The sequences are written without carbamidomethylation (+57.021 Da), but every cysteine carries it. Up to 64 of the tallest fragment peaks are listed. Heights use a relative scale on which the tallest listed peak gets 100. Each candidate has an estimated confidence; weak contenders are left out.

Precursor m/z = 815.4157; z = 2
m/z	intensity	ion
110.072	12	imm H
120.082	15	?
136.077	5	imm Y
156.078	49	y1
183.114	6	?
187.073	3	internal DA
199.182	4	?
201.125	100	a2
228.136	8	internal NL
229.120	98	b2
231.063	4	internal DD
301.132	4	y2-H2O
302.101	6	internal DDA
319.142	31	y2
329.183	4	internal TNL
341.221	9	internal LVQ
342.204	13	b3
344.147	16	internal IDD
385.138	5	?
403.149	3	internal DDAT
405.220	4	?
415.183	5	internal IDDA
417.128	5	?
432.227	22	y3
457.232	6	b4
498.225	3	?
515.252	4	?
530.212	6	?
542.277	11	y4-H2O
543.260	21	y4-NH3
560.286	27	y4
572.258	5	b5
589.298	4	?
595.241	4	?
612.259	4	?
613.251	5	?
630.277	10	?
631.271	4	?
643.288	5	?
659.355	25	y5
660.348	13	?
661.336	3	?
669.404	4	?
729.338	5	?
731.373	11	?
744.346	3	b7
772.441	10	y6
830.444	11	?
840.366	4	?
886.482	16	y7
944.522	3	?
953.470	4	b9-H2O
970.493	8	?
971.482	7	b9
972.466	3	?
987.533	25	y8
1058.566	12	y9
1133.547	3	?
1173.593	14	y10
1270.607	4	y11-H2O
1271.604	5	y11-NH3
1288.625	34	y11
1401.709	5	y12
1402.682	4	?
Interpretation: DLIDDATNLVQLYH
P(correct): 99%
Not ruled out: none
Monoisotopic mass: 1628.8046 Da | Mass error: +7.5 ppm | Protein: Small ribosomal subunit protein mS22 (MRPS22, P82650) | Location: 292-305 | Observed mass: 1628.817 Da | Residues the ladder does not order: D1-L2

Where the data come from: The biological material was derived from Homo sapiens. Experimental condition: method: Q Exactive, LC-MS/MS. Precursors were fragmented using HCD.